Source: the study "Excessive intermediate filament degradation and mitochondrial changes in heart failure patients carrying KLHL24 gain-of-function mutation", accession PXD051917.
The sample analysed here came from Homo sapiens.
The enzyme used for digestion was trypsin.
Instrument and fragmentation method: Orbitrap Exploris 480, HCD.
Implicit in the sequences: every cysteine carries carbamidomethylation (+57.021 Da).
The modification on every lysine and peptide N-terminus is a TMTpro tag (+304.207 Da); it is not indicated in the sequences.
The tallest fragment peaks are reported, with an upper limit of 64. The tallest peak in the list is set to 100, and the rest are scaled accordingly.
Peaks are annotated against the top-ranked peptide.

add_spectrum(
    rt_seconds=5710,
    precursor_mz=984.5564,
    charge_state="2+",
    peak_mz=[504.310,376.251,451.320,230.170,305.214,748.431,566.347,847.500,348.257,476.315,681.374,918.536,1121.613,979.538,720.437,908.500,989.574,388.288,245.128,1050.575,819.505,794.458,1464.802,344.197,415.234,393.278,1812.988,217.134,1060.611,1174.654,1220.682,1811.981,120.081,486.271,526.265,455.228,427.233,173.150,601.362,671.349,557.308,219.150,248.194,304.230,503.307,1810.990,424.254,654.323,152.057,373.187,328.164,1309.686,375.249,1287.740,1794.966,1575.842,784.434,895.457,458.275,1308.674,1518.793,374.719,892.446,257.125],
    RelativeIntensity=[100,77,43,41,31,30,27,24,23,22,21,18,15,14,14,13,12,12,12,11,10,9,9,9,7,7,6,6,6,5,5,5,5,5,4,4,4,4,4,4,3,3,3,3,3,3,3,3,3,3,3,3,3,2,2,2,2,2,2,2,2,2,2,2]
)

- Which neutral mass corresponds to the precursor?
  Neutral mass = 2 × (m/z − 1.00728) = 1967.098 Da.

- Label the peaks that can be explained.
  y1	451.320
y2	566.347
y3	681.374
y4	794.458
y5	908.500
y6	979.538
y7	1050.575
y8	1121.613
y9	1220.682
y11	1464.802
b1	376.251
b2	504.310
b3	601.362
b4	748.431
b5	847.500
b6	918.536
b7	989.574
b8	1060.611
b9	1174.654
b10	1287.740
y12-NH3	1575.842
a1	348.257
a2	476.315
a4	720.437
a5	819.505
int PF-CO	217.134
int PF	245.128
int AAN	257.125
int AAAN	328.164
int PFV	344.197
int QPF	373.187
int PFVA	415.234
int PFVAA	486.271
int PFVAAA	557.308
immonium F	120.081
tag ion	305.214

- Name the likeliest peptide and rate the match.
  AQPFVAAANIDDK (99%)

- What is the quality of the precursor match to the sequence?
  Calculated m/z: 984.5559; error: +0.5 ppm.

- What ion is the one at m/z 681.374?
  Identity of m/z 681.374: y3 - the last 3 residues (DDK), charge 1+.

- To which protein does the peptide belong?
  Isoform 2 of PDZ and LIM domain protein 3 (PDLIM3, Q53GG5-2), residues 123 to 135 (other genes whose proteins hold it: 1).